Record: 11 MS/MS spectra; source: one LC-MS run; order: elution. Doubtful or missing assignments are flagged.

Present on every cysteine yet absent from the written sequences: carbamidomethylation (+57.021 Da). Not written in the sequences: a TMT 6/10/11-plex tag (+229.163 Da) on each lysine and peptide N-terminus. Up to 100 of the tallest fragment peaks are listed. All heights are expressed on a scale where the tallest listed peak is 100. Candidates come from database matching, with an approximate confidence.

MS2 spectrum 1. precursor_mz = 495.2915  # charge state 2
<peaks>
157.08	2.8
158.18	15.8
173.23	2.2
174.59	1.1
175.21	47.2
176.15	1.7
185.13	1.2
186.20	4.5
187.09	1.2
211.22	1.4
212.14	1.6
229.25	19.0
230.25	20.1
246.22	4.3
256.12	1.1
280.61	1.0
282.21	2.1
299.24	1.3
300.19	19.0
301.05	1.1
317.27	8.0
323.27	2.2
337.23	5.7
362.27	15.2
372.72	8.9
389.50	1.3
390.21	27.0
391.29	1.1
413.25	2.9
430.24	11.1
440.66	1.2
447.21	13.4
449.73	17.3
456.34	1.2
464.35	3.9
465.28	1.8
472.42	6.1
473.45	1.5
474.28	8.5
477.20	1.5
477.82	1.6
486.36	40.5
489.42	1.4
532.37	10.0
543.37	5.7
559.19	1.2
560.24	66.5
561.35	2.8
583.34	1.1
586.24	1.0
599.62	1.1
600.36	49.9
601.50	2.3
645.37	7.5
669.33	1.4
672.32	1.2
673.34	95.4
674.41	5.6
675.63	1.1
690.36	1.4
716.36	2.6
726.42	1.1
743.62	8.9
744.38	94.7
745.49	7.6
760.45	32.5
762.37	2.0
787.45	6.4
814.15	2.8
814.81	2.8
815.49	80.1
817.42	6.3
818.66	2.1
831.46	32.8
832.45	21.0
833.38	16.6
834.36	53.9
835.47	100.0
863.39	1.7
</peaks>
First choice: CGLIAAR, 0.99
Formula: C39[13C]4H77N12[15N]O11S | Monoisotopic mass: 988.5691 Da | Explained intensity: 59% | Species: Paratrimastix pyriformis
Fragment assignments: {"673.34": "b4", "744.38": "b5", "815.49": "b6", "560.24": "b3", "600.36": "y6", "175.21": "y1", "486.36": "precursor-H2O^2", "390.21": "b1", "300.19": "y3-NH3", "362.27": "a1", "447.21": "b2", "430.24": "y4", "532.37": "a3", "317.27": "y3", "745.49": "b5 M+1", "645.37": "a4", "787.45": "a6", "543.37": "y5", "674.41": "b4 M+1", "246.22": "y2", "413.25": "y4-NH3", "157.08": "y1-H2O", "561.35": "b3 M+1", "716.36": "a5", "601.50": "y6 M+1", "391.29": "b1 M+1"}

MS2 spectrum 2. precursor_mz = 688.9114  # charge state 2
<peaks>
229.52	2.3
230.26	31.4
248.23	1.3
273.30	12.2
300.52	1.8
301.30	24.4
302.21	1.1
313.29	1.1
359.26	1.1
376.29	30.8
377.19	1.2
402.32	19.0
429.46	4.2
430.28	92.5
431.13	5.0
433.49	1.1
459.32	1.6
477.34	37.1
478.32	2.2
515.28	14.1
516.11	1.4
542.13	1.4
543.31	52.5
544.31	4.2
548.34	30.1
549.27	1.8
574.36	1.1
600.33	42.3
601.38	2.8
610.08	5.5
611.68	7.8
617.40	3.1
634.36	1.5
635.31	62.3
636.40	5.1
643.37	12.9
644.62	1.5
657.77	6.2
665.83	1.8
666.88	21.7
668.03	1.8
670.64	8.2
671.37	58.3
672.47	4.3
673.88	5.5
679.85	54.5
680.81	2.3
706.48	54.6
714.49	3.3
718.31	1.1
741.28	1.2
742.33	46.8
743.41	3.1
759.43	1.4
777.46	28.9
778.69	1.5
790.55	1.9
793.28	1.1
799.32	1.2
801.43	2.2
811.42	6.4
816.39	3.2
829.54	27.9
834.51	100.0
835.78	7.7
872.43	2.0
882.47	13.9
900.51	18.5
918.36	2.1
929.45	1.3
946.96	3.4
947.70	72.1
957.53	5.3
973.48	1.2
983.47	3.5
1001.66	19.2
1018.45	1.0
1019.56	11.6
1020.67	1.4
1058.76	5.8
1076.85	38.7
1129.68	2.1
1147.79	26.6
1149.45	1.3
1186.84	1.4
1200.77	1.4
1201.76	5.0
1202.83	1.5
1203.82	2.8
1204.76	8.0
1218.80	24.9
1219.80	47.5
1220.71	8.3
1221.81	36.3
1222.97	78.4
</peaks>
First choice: AELGAASATK, 0.99
Formula: C54[13C]8H107N13[15N]2O19 | Monoisotopic mass: 1375.8077 Da | Explained intensity: 69% | Species: Paratrimastix pyriformis
Fragment assignments: {"834.51": "y7", "430.28": "b2", "947.70": "y8", "635.31": "y4", "671.37": "b5", "706.48": "y5", "679.85": "precursor-H2O^2", "543.31": "b3", "742.33": "b6", "600.33": "b4", "477.34": "y2", "376.29": "y1", "548.34": "y3", "777.46": "y6", "829.54": "b7", "301.30": "b1", "1001.66": "b9", "402.32": "a2", "900.51": "b8", "515.28": "a3", "882.47": "b8-H2O", "643.37": "a5", "273.30": "a1", "811.42": "b7-H2O", "1058.76": "y9-H2O", "636.40": "y4 M+1", "431.13": "b2 M+1", "672.47": "b5 M+1", "544.31": "b3 M+1", "983.47": "b9-H2O", "714.49": "a6", "617.40": "y4-H2O", "743.41": "b6 M+1", "601.38": "b4 M+1", "801.43": "a7", "478.32": "y2 M+1", "872.43": "a8", "549.27": "y3 M+1", "377.19": "y1 M+1"}

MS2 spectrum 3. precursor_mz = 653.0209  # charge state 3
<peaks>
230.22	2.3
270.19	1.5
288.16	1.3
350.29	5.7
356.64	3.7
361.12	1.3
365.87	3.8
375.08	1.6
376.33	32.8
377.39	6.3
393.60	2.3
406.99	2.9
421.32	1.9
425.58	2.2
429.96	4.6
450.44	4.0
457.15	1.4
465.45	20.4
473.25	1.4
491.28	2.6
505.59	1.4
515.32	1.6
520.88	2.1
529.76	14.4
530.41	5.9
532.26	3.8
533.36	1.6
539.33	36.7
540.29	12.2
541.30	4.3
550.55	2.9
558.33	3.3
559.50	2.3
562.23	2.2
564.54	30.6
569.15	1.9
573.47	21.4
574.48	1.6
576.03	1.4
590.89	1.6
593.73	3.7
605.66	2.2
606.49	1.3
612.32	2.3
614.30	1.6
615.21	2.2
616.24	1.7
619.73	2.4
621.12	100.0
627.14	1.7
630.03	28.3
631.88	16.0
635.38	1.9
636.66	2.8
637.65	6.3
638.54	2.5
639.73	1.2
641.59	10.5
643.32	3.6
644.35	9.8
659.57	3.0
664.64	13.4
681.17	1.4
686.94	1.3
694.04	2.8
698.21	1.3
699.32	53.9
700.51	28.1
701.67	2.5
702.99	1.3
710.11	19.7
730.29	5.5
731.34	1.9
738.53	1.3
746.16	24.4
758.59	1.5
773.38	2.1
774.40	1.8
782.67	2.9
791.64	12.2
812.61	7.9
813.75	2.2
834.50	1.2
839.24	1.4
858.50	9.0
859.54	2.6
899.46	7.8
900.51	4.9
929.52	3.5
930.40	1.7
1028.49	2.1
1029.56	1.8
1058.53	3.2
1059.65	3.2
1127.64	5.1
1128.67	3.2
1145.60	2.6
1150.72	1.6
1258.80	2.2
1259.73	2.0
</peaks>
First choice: GLSATAQAESLCYK, 0.99
Formula: C79[13C]8H143N19[15N]2O27S | Monoisotopic mass: 1956.0392 Da | Explained intensity: 62% | Species: Paratrimastix pyriformis
Fragment assignments: {"621.12": "b11-H2O^2", "699.32": "y3", "539.33": "y2", "376.33": "y1", "564.54": "b10-H2O^2", "630.03": "b11^2", "573.47": "b10^2", "465.45": "b8^2", "710.11": "b12^2", "529.76": "b9^2", "540.29": "y2 M+1", "791.64": "b13^2", "858.50": "b7", "899.46": "y5", "377.39": "y1 M+1", "350.29": "y3^2", "900.51": "y5 M+1", "929.52": "b8", "558.33": "b4", "1058.53": "b9", "859.54": "b7 M+1", "1145.60": "b10", "1258.80": "b11", "1028.49": "y6", "1259.73": "b11 M+1", "930.40": "b8 M+1"}

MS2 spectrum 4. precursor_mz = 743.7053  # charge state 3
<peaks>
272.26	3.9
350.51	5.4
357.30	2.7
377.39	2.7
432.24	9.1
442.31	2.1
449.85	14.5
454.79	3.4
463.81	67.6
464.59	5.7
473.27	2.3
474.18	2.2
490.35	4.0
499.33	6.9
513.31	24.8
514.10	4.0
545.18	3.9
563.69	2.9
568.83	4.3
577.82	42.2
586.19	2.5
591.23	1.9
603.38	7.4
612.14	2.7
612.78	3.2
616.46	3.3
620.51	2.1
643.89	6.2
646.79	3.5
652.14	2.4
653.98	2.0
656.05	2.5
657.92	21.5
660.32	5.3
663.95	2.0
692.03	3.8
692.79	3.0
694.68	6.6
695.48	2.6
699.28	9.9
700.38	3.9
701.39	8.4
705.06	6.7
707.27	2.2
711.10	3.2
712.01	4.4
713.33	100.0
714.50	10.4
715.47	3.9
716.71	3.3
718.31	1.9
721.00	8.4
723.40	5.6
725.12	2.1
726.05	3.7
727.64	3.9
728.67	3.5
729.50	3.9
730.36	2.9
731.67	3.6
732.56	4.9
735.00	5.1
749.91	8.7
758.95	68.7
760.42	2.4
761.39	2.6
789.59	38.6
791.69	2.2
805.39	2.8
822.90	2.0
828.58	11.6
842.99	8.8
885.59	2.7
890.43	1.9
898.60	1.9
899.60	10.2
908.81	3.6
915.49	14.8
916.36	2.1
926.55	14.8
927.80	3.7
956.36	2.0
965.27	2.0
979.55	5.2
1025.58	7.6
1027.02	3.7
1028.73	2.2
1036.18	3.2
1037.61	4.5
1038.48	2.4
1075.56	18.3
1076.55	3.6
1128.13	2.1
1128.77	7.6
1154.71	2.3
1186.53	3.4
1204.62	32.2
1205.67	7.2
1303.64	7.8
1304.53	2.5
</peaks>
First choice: FIIGEHVECSDPALCPR, 0.99
Formula: C94[13C]4H154N25[15N]O29S2 | Monoisotopic mass: 2228.0921 Da | Explained intensity: 68%
Fragment assignments: {"713.33": "y6", "758.95": "b11^2", "463.81": "b6^2", "577.82": "b8^2", "789.59": "b5", "1204.62": "y10", "513.31": "b7^2", "657.92": "b9^2", "1075.56": "y9", "926.55": "b6", "915.49": "y8", "828.58": "y7", "714.50": "y6 M+1", "899.60": "b14^2", "432.24": "y3", "842.99": "b13^2", "749.91": "b11-H2O^2", "721.00": "y12^2", "701.39": "b10^2", "1303.64": "y11", "1025.58": "b7", "1205.67": "y10 M+1", "490.35": "b2", "272.26": "y2", "1076.55": "y9 M+1", "616.46": "y5", "377.39": "b1", "1304.53": "y11 M+1", "1154.71": "b8", "916.36": "y8 M+1"}

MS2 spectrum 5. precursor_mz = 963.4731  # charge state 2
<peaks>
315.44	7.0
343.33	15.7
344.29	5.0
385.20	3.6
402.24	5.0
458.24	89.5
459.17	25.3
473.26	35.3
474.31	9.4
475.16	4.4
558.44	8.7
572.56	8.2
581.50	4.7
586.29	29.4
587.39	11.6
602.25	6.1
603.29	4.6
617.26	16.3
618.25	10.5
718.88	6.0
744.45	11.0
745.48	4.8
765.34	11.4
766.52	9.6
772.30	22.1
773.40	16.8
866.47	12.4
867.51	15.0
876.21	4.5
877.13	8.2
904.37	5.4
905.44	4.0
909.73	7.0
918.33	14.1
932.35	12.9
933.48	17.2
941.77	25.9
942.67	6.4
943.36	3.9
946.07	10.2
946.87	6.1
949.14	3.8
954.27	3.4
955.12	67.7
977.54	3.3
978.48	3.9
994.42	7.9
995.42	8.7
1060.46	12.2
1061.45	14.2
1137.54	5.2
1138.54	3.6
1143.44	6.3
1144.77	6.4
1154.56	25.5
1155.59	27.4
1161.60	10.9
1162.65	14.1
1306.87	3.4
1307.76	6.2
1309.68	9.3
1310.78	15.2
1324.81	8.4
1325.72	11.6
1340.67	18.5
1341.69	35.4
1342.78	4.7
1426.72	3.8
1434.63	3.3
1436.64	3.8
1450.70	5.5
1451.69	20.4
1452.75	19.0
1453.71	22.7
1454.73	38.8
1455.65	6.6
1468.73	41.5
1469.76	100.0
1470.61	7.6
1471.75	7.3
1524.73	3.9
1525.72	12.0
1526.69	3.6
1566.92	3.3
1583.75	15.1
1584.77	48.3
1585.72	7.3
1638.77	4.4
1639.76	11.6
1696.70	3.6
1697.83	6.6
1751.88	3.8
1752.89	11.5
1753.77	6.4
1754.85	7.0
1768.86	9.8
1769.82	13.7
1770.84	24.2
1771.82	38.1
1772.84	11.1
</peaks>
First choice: IDQWCQTYEANIR, 0.99
Formula: C81[13C]4H129N22[15N]O26S | Monoisotopic mass: 1924.9304 Da | Explained intensity: 39% | Species: Paratrimastix pyriformis
Fragment assignments: {"458.24": "b2", "1468.73": "y11", "473.26": "y4", "586.29": "b3", "1154.56": "y9", "459.17": "b2 M+1", "1453.71": "b9", "772.30": "b4", "1451.69": "y11-NH3", "1452.75": "y11-NH3 M+1", "1340.67": "y10", "343.33": "b1", "1583.75": "y12", "932.35": "b5", "866.47": "y7", "1060.46": "b6", "587.39": "b3 M+1", "765.34": "y6", "744.45": "a4", "1161.60": "b7", "474.31": "y4 M+1", "558.44": "a3", "994.42": "y8", "1307.76": "b8-NH3", "602.25": "y5", "1450.70": "y11-H2O", "1137.54": "y9-NH3", "402.24": "y3", "1638.77": "b11", "1524.73": "b10", "1751.88": "b12", "1436.64": "b9-NH3", "385.20": "y3-NH3", "1138.54": "y9-NH3 M+1", "977.54": "y8-NH3"}

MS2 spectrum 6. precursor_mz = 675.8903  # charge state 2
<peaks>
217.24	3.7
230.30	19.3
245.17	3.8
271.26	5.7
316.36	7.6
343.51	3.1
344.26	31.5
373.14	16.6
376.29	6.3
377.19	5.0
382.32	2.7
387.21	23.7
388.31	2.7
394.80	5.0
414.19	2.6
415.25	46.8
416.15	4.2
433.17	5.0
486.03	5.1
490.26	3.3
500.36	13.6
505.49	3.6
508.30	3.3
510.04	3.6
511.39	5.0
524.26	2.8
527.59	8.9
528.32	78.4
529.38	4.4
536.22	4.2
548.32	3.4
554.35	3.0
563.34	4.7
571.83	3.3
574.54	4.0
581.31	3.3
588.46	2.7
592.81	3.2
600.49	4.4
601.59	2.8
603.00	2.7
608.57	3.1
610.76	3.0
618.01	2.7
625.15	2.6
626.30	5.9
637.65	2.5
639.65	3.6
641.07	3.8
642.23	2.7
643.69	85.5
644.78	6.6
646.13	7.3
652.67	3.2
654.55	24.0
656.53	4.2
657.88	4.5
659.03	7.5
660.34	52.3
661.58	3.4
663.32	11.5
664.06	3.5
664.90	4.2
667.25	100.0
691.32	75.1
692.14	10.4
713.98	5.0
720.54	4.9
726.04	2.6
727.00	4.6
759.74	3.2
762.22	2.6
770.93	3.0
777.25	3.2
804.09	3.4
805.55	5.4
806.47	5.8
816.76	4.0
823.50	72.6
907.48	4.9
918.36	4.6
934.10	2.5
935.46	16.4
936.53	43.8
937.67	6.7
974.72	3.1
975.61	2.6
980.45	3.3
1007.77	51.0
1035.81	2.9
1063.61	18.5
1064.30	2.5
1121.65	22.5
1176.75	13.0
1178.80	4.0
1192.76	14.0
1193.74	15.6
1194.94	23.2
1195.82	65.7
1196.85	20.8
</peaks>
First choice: NAIYPFQLR, 0.99
Formula: C61[13C]4H100N15[15N]O15 | Monoisotopic mass: 1349.7659 Da | Explained intensity: 55% | Species: Paratrimastix pyriformis
Fragment assignments: {"667.25": "precursor-H2O^2", "528.32": "b3", "691.32": "b4", "823.50": "y6", "660.34": "y5", "1007.77": "y8", "415.25": "b2", "936.53": "y7", "344.26": "b1", "387.21": "a2", "1063.61": "b7", "935.46": "b6", "500.36": "a3", "1176.75": "b8", "663.32": "a4", "692.14": "b4 M+1", "937.67": "y7 M+1", "806.47": "y6-NH3", "511.39": "b3-NH3", "907.48": "a6", "563.34": "y4", "529.38": "b3 M+1"}

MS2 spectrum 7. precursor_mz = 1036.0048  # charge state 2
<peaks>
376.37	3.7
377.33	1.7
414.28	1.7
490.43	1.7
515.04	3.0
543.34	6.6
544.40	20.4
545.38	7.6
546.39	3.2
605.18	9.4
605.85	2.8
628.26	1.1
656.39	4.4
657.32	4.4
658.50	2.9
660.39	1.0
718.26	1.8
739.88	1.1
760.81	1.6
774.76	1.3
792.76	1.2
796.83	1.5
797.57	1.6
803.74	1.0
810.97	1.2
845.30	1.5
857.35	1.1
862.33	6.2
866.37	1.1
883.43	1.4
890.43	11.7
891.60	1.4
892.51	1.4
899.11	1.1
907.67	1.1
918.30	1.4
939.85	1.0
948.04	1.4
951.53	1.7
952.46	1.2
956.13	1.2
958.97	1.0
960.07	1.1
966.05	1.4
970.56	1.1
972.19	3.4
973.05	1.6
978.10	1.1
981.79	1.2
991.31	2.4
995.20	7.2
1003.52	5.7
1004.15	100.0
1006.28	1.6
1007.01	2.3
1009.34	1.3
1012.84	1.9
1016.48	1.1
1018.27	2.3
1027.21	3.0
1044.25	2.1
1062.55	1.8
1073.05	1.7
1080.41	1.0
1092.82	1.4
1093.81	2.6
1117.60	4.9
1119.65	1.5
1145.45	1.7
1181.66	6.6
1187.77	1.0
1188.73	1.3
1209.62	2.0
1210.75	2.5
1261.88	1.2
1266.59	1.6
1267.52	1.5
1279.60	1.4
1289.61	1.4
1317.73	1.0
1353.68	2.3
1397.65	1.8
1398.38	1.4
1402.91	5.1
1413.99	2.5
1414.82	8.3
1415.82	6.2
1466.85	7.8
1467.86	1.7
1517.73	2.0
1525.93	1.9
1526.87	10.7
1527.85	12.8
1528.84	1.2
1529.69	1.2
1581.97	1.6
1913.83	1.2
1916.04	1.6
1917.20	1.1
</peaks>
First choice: FLDLGDTAM[Oxidation]PNEFAER, 0.90
Formula: C88[13C]4H140N21[15N]O30S | Monoisotopic mass: 2069.9931 Da | Explained intensity: 11% | Species: Paratrimastix pyriformis
Fragment assignments: {"890.43": "b6", "605.18": "b3", "1466.85": "y13", "862.33": "y7", "1353.68": "y12", "1467.86": "y13 M+1", "891.60": "b6 M+1"}

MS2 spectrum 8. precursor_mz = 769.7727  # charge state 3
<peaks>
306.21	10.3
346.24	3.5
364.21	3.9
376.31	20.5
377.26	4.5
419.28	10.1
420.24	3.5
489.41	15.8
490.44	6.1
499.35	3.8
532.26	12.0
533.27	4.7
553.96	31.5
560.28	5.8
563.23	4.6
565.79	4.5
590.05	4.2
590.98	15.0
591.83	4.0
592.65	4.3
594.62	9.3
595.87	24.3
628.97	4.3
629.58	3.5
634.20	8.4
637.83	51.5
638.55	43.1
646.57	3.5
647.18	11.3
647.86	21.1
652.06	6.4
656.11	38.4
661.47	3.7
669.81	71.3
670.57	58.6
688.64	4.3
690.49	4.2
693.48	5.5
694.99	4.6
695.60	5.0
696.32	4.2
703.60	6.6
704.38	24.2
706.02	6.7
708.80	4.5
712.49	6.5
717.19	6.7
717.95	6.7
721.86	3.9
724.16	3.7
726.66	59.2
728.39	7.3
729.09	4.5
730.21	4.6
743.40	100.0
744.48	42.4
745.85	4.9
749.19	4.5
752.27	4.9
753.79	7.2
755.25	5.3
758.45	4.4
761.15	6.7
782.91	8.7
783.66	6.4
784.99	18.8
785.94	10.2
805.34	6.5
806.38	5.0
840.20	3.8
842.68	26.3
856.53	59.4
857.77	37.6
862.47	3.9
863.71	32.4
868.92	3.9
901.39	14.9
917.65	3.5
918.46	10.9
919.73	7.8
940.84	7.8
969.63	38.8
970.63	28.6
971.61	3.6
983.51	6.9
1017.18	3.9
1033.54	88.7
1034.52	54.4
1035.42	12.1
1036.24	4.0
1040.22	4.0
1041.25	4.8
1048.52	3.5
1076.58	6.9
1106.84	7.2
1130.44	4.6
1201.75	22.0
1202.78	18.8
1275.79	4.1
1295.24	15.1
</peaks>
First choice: LGYAGNLDPAHIIPTVVATR, 0.99
Formula: C102[13C]4H172N27[15N]O29 | Monoisotopic mass: 2306.2950 Da | Explained intensity: 49% | Species: Paratrimastix pyriformis
Fragment assignments: {"743.40": "y7", "1033.54": "b8", "669.81": "b11^2", "856.53": "y8", "726.66": "b12^2", "1034.52": "b8 M+1", "637.83": "y12^2", "744.48": "y7 M+1", "969.63": "y9", "656.11": "y19^3", "553.96": "y10^2", "970.63": "y9 M+1", "1201.75": "b10", "1202.78": "b10 M+1", "918.46": "b7", "782.91": "b13^2"}

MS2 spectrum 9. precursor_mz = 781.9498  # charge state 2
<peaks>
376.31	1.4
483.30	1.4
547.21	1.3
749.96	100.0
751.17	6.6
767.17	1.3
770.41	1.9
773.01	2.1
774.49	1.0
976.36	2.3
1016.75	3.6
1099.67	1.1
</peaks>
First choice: GLM[Oxidation]PSQIGVFLR, 0.60
Fragment assignments: {"1016.75": "y9", "773.01": "precursor-H2O^2"}

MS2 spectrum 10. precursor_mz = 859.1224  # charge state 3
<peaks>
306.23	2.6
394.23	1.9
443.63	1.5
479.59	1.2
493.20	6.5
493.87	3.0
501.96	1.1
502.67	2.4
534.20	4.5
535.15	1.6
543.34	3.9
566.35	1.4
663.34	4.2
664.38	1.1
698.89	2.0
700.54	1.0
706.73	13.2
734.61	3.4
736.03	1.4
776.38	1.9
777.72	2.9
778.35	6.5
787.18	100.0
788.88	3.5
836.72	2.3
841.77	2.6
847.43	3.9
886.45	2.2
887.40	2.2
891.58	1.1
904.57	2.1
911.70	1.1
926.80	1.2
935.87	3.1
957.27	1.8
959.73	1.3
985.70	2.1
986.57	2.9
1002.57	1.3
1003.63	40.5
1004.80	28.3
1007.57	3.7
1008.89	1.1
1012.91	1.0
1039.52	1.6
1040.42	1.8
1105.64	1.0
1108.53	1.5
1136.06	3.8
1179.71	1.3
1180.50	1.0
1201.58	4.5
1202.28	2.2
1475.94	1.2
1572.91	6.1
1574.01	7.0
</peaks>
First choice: TVLYPTVPPQAATCALEDIMR, 0.99
Formula: C111[13C]4H188N27[15N]O34S2 | Monoisotopic mass: 2574.3389 Da | Explained intensity: 76% | Species: Paratrimastix pyriformis
Fragment assignments: {"787.18": "y14^2", "1003.63": "b7", "1004.80": "b7 M+1", "706.73": "b4", "1574.01": "y14 M+1", "1572.91": "y14", "534.20": "y4", "663.34": "y5", "543.34": "b3", "847.43": "y7", "1007.57": "y8", "734.61": "b12^2", "935.87": "y17^2", "306.23": "y2", "836.72": "y15^2", "886.45": "b6-H2O", "985.70": "b7-H2O", "904.57": "b6", "535.15": "y4 M+1", "664.38": "y5 M+1"}

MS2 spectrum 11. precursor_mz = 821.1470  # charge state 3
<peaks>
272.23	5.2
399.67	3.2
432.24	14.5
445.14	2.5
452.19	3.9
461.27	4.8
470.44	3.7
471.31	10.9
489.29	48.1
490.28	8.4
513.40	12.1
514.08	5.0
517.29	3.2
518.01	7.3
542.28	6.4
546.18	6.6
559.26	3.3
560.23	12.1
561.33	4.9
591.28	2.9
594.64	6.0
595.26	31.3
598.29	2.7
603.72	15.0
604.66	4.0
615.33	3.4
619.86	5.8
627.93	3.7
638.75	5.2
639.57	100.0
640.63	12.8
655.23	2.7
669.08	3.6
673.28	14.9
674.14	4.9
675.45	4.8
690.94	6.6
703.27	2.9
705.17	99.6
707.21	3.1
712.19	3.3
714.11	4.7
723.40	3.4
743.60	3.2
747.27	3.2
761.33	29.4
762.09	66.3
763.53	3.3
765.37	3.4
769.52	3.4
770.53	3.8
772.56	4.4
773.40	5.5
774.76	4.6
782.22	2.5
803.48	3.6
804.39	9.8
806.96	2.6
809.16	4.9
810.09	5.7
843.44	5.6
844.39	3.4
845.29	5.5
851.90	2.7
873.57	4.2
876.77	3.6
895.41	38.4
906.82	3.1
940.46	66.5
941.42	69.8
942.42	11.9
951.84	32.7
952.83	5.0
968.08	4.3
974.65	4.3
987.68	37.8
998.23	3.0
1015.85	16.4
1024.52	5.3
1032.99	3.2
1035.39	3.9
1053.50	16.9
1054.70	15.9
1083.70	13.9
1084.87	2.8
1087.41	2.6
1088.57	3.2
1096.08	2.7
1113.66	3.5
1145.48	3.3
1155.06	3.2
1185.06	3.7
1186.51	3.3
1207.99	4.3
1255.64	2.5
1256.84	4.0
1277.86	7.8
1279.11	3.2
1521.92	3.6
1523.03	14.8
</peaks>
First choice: LGLPLTPITAAMIPAVLAGCPR, 0.99
Formula: C109[13C]4H194N27[15N]O28S2 | Monoisotopic mass: 2460.4163 Da | Explained intensity: 49%
Fragment assignments: {"639.57": "b11^2", "705.17": "b12^2", "940.46": "y9", "489.29": "y4", "895.41": "b16^2", "951.84": "b17^2", "761.33": "b13^2", "1053.50": "y10", "1015.85": "b19^2", "673.28": "y6", "432.24": "y3", "560.23": "y5", "513.40": "b3", "490.28": "y4 M+1", "1277.86": "b11", "843.44": "y8", "272.23": "y2", "561.33": "y5 M+1", "674.14": "y6 M+1", "1521.92": "b13", "723.40": "b5", "844.39": "y8 M+1", "1255.64": "y12"}

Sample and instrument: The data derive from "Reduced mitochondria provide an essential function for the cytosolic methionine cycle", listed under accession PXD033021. Sampled organism(s): Paratrimastix pyriformis. Experimental condition: material: cells; tmt channels: differential centrifugation subcellular fractions (LOPIT). Proteins were digested with trypsin. Instrument: Orbitrap Fusion, CID. Fragment m/z values are accurate only to about 0.5.